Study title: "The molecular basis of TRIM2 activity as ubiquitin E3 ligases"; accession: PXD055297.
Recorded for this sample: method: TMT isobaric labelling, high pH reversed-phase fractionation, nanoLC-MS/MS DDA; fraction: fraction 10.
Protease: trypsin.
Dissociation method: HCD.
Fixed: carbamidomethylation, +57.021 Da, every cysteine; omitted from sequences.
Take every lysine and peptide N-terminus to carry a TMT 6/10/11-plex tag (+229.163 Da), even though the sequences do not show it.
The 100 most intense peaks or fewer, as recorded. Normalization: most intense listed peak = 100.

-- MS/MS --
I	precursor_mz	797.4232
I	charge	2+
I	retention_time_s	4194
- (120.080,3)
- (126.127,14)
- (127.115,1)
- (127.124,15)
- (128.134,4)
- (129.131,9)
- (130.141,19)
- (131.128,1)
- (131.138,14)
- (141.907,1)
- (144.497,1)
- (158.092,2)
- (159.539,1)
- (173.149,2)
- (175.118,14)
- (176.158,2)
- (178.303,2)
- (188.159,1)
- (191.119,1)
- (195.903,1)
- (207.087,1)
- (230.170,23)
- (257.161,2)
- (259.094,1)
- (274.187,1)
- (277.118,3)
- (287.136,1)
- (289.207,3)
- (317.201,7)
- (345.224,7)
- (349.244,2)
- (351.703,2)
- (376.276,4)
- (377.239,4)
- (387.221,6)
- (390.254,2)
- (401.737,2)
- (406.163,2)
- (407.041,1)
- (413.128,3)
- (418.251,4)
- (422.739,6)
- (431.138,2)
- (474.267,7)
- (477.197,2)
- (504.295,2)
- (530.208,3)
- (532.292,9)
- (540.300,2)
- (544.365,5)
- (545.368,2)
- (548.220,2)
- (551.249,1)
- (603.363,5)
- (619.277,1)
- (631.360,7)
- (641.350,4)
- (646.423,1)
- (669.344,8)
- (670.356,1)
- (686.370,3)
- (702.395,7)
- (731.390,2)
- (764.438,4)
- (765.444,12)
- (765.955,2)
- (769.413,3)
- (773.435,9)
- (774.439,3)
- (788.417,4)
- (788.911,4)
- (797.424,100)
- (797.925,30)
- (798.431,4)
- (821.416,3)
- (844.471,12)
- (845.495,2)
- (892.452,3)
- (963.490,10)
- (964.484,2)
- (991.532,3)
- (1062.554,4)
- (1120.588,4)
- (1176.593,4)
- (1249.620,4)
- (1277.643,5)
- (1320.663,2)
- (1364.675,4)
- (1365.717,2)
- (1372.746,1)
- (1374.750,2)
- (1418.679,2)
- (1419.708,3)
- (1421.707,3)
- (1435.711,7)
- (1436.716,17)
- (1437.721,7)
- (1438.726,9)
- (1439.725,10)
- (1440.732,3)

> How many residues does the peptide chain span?
It has 13 residues.

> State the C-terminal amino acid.
Residue: arginine (R).

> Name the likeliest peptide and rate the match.
STNVAAAFEEAVR
Est. probability: 99%

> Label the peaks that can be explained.
175.118 [y1], 274.187 [y2], 345.224 [y3], 474.267 [y4], 821.416 [y7], 892.452 [y8], 963.490 [y9], 1062.554 [y10], 1176.593 [y11], 1277.643 [y12], 317.201 [b1], 418.251 [b2], 532.292 [b3], 631.360 [b4], 702.395 [b5], 773.435 [b6], 844.471 [b7], 991.532 [b8], 1120.588 [b9], 1249.620 [b10], 1320.663 [b11], 158.092 [y1-NH3], 257.161 [y2-NH3], 289.207 [a1], 390.254 [a2], 504.295 [a3], 603.363 [a4], 788.417 [precursor-H2O++], 797.424 [precursor++], 259.094 [internal-EE], 277.118 [internal-FE], 406.163 [internal-FEE], 477.197 [internal-AFEE], 120.080 [imm(F)], 230.170 [whole tag], 126.127 [reporter ion], 127.124 [reporter ion], 128.134 [reporter ion], 129.131 [reporter ion], 130.141 [reporter ion], 131.138 [reporter ion], 774.439 [b6 13C], 797.925 [precursor++ 13C], 798.431 [precursor++ 13C2]

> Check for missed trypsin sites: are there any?
There are none.